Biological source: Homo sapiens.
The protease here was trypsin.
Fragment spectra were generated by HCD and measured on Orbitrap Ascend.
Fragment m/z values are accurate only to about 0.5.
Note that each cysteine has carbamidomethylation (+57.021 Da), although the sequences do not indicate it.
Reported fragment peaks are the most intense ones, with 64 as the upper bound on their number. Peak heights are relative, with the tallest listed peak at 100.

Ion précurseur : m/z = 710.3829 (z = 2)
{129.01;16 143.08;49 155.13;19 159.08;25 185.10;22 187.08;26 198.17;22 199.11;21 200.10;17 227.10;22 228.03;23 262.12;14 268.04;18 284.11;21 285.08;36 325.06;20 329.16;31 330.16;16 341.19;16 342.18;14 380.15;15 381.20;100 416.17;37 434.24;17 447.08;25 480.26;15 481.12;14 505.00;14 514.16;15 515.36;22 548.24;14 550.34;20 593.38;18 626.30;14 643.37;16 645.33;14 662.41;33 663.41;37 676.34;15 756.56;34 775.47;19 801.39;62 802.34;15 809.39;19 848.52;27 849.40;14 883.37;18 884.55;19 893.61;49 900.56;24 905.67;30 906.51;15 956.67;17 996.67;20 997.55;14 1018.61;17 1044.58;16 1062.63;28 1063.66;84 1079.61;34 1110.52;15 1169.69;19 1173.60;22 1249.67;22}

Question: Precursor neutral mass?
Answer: The expression (m/z − 1.00728) × 2 evaluates to 1418.751 Da.

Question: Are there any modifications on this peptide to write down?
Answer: Yes. Modification list: a heavy SILAC label on R11.

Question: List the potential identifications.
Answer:
* INLWHLEITDR[+10.0083] [very strong]

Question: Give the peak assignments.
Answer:
y1	185.10
y4	514.16
y5	643.37
y6	756.56
y7	893.61
y8	1079.61
b2	228.03
b3	341.19
y5-NH3	626.30
y8-NH3	1062.63
Imm-W	159.08

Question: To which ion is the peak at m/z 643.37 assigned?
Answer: It is y5 at m/z 643.37: the last 5 residues (EITDR), charge 1+.

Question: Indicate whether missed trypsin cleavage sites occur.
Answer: Zero.

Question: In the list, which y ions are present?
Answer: y1, y4, y5, y6, y7 and y8.

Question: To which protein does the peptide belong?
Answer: Serine/threonine-protein phosphatase 2A 55 kDa regulatory subunit B alpha isoform (PPP2R2A, P63151), residues 200 to 210; it is shared, with other genes numbering 1.